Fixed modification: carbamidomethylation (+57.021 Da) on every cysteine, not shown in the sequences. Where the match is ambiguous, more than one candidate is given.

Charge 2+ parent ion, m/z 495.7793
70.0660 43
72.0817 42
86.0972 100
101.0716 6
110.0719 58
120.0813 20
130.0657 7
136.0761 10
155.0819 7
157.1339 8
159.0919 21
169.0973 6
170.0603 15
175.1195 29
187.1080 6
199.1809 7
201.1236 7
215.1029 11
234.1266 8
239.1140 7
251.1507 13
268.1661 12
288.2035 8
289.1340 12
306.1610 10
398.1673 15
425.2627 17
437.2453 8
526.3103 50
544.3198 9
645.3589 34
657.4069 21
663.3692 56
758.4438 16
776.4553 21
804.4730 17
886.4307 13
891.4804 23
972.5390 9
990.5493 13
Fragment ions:
175.1195 y1
288.2035 y2
544.3198 y4
657.4069 y5
804.4730 y6
526.3103 y4-H2O
306.1610 a2
990.5493 parent
86.0972 imm L/I
101.0716 imm Q
120.0813 imm F
159.0919 imm W
Sequences that fit:
1. WFLQQLR (confidence 99%)
Chemical formula: C48H71N13O10
Error: -0.6 ppm
Intensity explained: 38%
Bond coverage: 5 of 6
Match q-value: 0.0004
Protein: Trehalose-phosphate synthase (otsA, A0ABY3Z2D3)

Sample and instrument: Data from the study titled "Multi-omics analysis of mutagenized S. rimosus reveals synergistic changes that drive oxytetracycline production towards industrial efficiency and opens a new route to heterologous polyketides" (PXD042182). Source organism: Streptomyces rimosus subsp. rimosus. Sample details: material: cells. Protease: trypsin. These spectra were measured on Q Exactive HF. Fragments with a clear isotope pattern were recalculated as singly charged ions.